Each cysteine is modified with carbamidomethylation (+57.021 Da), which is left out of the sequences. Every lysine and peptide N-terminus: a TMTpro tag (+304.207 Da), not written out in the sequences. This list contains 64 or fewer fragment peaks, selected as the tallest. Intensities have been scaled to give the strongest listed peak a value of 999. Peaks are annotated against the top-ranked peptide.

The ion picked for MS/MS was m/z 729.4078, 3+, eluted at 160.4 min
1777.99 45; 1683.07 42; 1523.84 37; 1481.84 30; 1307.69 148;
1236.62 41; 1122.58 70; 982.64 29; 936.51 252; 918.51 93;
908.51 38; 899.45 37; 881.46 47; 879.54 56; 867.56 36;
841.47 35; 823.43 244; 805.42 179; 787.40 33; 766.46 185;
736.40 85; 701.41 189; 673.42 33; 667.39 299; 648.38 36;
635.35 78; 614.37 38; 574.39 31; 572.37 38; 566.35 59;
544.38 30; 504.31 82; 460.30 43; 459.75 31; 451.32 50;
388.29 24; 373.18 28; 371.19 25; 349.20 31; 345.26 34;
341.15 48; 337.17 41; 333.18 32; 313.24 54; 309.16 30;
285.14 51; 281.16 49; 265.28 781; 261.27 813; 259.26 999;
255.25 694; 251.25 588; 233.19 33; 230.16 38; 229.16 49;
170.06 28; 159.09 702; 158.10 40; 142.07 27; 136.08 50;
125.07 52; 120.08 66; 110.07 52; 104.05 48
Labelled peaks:
ion	m/z
immonium W	159.09
y(3)	667.39
b(6)	936.51
b(5)	823.43
y(4)	766.46
b(5)-H2O	805.42
b(4)	736.40
b(2)	504.31
b(3)	635.35
b(7)	1122.58
y(2)	566.35
y(5)	879.54
y(1)	451.32
immonium M	104.05
a(6)	908.51
Top candidate: QAMTSIWNALVTDK [very high, 99%]
Precursor mass error: -2.1 ppm
Share of listed intensity explained: 29%
Bonds covered: 11 of 13
Measured neutral mass: 2185.202 Da

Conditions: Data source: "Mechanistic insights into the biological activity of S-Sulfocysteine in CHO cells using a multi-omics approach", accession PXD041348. Sample origin: Cricetulus griseus. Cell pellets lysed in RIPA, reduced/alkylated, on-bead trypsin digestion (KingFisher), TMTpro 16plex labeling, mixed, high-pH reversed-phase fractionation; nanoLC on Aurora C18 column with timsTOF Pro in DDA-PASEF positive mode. The proteins underwent trypsin digestion. MS instrument: timsTOF Pro.